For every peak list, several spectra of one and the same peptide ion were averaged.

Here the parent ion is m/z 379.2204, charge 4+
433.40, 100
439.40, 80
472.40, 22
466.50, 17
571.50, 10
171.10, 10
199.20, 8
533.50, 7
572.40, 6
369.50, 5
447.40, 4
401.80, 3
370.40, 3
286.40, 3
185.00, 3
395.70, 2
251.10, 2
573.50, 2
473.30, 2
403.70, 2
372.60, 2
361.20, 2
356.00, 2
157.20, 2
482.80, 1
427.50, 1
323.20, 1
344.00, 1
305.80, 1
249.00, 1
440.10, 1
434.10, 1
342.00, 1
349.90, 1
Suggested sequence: VVIHTASPVHNLAR
Confidence: 99%
Calculated monoisotopic mass: 1512.8525 Da
Matched intensity: 80%
Backbone bonds with an ion: 4 of 13
Source protein: Sterol-4-alpha-carboxylate 3-dehydrogenase erg26, decarboxylating (erg26, O43050)
Peak identities: {"171.10": "a2", "199.20": "b2", "401.80": "y11^3", "433.40": "y12-H2O^3", "439.40": "y12^3", "466.50": "y13-H2O^3", "472.40": "y13^3", "533.50": "y10^2"}

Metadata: The sample material stems from Schizosaccharomyces pombe. Fragment ions were generated by CID. Fragment m/z values are accurate only to about 0.5.